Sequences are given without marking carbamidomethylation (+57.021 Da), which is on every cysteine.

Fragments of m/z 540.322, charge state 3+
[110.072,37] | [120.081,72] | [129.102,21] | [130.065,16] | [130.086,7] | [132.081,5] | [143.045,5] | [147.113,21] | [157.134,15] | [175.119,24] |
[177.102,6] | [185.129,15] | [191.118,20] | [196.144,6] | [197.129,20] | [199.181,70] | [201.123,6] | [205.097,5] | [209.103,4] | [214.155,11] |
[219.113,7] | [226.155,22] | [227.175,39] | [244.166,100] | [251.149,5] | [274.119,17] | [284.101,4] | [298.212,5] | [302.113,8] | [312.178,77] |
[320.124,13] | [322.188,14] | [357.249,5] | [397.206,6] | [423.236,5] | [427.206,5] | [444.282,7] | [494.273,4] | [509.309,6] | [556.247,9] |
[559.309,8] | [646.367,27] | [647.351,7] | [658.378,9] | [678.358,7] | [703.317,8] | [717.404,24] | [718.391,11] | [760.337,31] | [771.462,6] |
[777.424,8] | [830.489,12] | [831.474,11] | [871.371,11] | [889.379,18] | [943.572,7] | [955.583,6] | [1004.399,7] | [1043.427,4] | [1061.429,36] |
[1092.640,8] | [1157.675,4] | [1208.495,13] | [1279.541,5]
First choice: QLATLHALLVDSLPK
Match confidence: firm, 99%
Runners-up: none
PTMs: none
Elemental formula: C74H127N19O21
Intensity explained: 39%
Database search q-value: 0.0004
Residues whose order the peaks leave open: Q1-L5, A7-L8
Labelled peaks: imm(H) at 110.072, y1-H2O at 129.102, y1-NH3 at 130.086, y1 at 147.113, a2 at 214.155, y2-H2O at 226.155, y2 at 244.166, int(ALL) at 298.212, int(LHA) at 322.188, y3 at 357.249, b4-NH3 at 397.206, int(ATLH) at 423.236, y4 at 444.282, b5-H2O at 509.309, y5 at 559.309, b6-H2O at 646.367, b6-NH3 at 647.351, y6 at 658.378, b7-H2O at 717.404, b7-NH3 at 718.391, y7 at 771.462, b8-H2O at 830.489, b8-NH3 at 831.474, b9-H2O at 943.572, y9 at 955.583, y10 at 1092.640, b11-H2O at 1157.675

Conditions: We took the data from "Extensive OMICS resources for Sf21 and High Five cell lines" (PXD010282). Species listed for the study: Spodoptera frugiperda and Trichoplusia ni. Sample conditions: strain: Sf21; material: cells; extract: tryptic peptides, high pH reversed-phase prefractionated; method: MaxQuant Andromeda peak list, HCD FTMS. Proteins were subjected to digestion with trypsin. Multiply charged fragments may be listed at their singly charged m/z, since the data were charge-deconvoluted.